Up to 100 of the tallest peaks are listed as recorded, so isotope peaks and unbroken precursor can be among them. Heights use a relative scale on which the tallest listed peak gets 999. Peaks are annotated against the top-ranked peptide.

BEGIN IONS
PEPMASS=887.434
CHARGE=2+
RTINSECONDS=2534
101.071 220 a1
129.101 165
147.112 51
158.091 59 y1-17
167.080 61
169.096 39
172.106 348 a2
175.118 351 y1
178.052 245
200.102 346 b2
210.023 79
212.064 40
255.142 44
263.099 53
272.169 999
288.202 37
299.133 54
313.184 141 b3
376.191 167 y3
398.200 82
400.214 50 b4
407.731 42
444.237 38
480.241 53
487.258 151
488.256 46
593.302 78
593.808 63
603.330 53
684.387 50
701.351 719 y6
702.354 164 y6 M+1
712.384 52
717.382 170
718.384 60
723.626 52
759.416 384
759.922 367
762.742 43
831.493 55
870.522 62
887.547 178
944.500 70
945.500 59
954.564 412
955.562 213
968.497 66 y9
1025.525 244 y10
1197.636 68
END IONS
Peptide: [+57.0215]-AALSTTM[+15.9949]GPGIPLDSNR
Match probability: 75%
Precursor neutral mass: 1772.853 Da

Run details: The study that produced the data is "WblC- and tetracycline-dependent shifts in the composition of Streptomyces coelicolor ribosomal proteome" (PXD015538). The sample derives from Streptomyces coelicolor A3(2). The proteins were cleaved with trypsin. Fragmentation was carried out by HCD, with Q Exactive as the instrument.